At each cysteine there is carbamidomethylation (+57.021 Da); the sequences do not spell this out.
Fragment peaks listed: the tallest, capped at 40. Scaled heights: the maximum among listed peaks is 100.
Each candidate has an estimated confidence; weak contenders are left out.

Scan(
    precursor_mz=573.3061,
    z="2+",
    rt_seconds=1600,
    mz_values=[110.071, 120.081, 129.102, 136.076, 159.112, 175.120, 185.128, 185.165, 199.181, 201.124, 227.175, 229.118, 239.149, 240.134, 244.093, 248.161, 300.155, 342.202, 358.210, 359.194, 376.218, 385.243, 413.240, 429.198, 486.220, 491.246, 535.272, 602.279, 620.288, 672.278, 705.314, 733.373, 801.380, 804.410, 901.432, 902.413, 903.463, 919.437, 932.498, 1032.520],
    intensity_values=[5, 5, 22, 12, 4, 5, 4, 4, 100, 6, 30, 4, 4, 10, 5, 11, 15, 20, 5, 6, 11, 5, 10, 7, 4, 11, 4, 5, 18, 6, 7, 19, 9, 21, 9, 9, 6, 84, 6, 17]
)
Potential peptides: {"LLDALEDQKT": "99%"}
Elemental formula: C49H84N12O19
Theoretical neutral mass: 1144.5976 Da
Precursor mass error: +0.1 ppm
Share of listed intensity explained: 80%
Backbone bonds with an ion: 8 of 9
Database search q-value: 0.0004
Observed mass: 1144.598 Da
Annotated peaks: a2 199.181; y8 919.437; b2 227.175; y7 804.410; b3 342.202; y6 733.373; y5 620.288; y9 1032.520; LDA internal 300.155; y4 491.246; y2 248.161; y3 376.218; b4 413.240; y8-NH3 902.413; y8-H2O 901.432; DALE internal 429.198; y3-NH3 359.194; LD-CO internal 201.124; y3-H2O 358.210; DQ internal 244.093; a4 385.243; y5-H2O 602.279; LD internal 229.118; LEDQ internal 486.220; AL internal 185.128

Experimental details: This sample is of Scophthalmus maximus origin. Conditions of this sample: material: liver lipid droplets; time: 48 hours post-injection; treatment: PBS injection (control). Enzyme used for proteolysis: trypsin. Instrument used: Q Exactive HF. Fragmentation used: HCD.